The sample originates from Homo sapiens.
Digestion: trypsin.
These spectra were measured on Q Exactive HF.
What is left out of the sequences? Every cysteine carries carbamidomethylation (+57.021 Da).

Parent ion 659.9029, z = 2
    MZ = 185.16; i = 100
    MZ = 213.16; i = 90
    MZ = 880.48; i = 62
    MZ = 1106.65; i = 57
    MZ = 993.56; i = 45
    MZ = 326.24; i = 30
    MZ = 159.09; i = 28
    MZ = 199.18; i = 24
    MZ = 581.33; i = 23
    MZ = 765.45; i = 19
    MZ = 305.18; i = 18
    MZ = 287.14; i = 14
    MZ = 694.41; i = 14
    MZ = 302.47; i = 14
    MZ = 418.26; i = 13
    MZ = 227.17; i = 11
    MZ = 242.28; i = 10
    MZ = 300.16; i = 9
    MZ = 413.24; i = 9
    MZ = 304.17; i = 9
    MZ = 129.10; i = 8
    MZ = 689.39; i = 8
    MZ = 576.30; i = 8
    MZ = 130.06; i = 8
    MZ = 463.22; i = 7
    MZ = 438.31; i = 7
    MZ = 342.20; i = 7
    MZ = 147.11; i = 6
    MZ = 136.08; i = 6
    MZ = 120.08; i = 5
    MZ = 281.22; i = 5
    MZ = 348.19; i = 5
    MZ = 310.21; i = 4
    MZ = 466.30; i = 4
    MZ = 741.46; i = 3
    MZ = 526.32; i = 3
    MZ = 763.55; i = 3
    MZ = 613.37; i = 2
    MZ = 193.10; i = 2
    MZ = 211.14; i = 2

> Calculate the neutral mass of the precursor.
(m/z − 1.00728) × 2 = 1317.791 Da.

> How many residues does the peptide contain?
12 residues long.

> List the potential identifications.
- LVLLN(deam)AIYLSAK (firm, 99%)

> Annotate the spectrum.
129.10 y_1-H2O; 136.08 immonium Y; 147.11 y_1; 185.16 a_2; 199.18 internal LL-CO; 213.16 b_2; 227.17 internal LL; 300.16 internal LN(deam)A; 305.18 y_3; 326.24 b_3; 342.20 internal LLN(deam); 348.19 internal AIY; 413.24 internal LLN(deam)A; 418.26 y_4; 463.22 internal N(deam)AIY; 581.33 y_5; 694.41 y_6; 765.45 y_7; 880.48 y_8; 993.56 y_9; 1106.65 y_10